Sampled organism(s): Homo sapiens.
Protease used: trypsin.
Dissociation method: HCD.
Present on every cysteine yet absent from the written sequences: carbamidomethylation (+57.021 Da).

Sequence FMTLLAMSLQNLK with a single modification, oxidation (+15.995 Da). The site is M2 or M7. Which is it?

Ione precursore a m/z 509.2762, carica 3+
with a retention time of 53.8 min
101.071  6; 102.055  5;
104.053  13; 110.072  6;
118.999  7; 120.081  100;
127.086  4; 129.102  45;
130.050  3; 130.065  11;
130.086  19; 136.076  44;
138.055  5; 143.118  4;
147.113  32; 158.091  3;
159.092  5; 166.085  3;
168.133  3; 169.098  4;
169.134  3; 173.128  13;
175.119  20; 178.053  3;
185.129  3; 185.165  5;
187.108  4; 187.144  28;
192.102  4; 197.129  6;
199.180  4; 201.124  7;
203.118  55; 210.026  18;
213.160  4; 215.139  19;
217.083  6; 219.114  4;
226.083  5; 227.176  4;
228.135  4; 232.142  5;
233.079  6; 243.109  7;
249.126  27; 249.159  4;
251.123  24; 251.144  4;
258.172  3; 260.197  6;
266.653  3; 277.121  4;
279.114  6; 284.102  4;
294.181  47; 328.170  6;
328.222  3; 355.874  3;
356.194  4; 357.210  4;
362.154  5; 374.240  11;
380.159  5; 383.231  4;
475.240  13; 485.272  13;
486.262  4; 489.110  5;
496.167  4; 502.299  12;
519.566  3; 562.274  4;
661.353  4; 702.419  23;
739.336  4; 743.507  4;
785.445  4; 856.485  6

The site is M7, that is, FMTLLAM(+15.99)SLQNLK. b2 at 279.114 and b3 at 380.159 can be explained by M7 but not by M2.

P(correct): 99%
Matched peaks: 120.08 = Imm-F; 129.10 = y1-H2O; 147.11 = y1; 251.12 = a2; 702.42 = y6; 130.09 = y1-NH3; 475.24 = b4-H2O; 485.27 = y4-NH3; 104.05 = Imm-M; 502.30 = y4; 374.24 = y3; 101.07 = Imm-Q; 279.11 = b2; 260.20 = y2; 856.49 = y8-CH4SO; 362.15 = b3-H2O; 380.16 = b3; 357.21 = y3-NH3; 356.19 = internal-LQN; 328.22 = internal-TLL